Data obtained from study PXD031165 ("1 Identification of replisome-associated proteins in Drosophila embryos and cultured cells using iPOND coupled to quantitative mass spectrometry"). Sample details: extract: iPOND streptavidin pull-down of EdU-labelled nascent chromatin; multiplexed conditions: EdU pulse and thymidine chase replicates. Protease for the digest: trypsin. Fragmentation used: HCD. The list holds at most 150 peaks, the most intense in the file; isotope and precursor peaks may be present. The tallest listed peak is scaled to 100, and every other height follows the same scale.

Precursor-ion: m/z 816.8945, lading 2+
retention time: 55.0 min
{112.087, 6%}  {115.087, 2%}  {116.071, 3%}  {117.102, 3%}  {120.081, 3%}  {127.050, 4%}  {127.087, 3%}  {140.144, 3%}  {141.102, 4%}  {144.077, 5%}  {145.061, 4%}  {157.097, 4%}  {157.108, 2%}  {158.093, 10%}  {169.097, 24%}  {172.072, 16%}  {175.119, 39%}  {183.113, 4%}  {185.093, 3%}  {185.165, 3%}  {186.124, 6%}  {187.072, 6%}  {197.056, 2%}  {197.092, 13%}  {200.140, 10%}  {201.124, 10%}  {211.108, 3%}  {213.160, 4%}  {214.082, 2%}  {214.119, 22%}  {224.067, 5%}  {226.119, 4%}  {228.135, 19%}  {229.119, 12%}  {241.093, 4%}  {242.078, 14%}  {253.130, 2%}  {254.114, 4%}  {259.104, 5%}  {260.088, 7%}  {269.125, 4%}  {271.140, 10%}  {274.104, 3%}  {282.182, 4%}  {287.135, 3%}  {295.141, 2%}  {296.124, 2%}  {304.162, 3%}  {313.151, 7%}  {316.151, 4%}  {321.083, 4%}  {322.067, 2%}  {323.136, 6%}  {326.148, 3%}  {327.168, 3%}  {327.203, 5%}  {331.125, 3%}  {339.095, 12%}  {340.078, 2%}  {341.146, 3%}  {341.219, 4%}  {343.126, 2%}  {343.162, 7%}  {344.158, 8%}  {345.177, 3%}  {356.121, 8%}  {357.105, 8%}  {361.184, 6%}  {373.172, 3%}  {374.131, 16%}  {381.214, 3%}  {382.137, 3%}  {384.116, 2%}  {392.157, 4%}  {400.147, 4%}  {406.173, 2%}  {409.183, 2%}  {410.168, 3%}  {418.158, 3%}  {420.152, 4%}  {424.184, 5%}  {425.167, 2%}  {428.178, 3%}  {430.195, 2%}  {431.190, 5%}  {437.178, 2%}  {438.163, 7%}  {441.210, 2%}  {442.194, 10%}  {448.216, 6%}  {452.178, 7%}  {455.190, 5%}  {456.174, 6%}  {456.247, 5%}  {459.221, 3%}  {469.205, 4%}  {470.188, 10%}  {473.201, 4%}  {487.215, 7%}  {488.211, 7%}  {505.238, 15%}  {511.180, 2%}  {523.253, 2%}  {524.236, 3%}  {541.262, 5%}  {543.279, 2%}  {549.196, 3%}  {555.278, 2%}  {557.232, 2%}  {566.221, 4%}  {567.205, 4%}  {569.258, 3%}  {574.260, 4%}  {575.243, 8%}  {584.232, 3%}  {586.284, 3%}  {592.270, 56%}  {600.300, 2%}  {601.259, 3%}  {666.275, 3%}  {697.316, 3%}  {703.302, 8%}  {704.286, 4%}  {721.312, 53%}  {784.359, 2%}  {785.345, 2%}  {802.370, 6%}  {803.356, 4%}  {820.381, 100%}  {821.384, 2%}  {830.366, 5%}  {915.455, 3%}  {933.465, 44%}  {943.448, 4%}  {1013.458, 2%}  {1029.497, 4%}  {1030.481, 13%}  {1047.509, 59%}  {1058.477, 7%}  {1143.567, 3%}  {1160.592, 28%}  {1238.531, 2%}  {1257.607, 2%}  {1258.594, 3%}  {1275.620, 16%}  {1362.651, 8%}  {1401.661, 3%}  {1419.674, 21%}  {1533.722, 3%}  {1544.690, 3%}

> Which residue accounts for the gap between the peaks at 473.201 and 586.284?
Between the peaks lies a gap of 113.083, matching leucine or isoleucine (L/I), for which the residue mass is 113.084.

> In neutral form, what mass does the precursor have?
Computed: 1631.774 Da. Method: (m/z − 1.00728) × 2.

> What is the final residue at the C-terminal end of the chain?
The residue is arginine (R).

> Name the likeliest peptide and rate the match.
VNGSDLNIVESGSGER (99%)

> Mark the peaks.
112.087 = R-17 immonium, 127.050 = internal-GS-18, 144.077 = internal-NG-28, 145.061 = internal-GS, 157.108 = y1-18, 158.093 = y1-17, 172.072 = internal-NG, 175.119 = y1, 185.165 = internal-IV-28, 186.124 = a2, 187.072 = internal-GE, 197.092 = b2-17, 200.140 = internal-LN-28, 201.124 = internal-DL-28, 213.160 = internal-IV, 214.119 = b2, 228.135 = internal-LN, 229.119 = internal-DL, 241.093 = internal-NGS-18, 242.078 = internal-GSD-18, 253.130 = b3-18, 254.114 = b3-17, 259.104 = internal-NGS, 260.088 = internal-GSD, 271.140 = b3, 274.104 = internal-ESG, 287.135 = y2-17, 304.162 = y2, 316.151 = internal-SDL, 327.203 = internal-NIV, 331.125 = internal-GSGE, 341.146 = b4-17, 341.219 = internal-LNI, 343.162 = internal-DLN, 344.158 = y3-17, 361.184 = y3, 373.172 = internal-GSDL, 374.131 = internal-NGSD, 430.195 = internal-SDLN, 431.190 = y4-17, 448.216 = y4, 455.190 = b5-18, 456.174 = b5-17, 456.247 = internal-DLNI, 473.201 = b5, 488.211 = y5-17, 505.238 = y5, 569.258 = b6-17, 574.260 = y6-18, 575.243 = y6-17, 586.284 = b6, 592.270 = y6, 703.302 = y7-18, 704.286 = y7-17, 721.312 = y7, 802.370 = y8-18, 803.356 = y8-17, 820.381 = y8, 821.384 = y8+i, 915.455 = y9-18, 933.465 = y9, 1029.497 = y10-18, 1030.481 = y10-17, 1047.509 = y10, 1143.567 = y11-17, 1160.592 = y11, 1257.607 = y12-18, 1258.594 = y12-17, 1275.620 = y12, 1362.651 = y13, 1401.661 = y14-18, 1419.674 = y14, 1533.722 = y15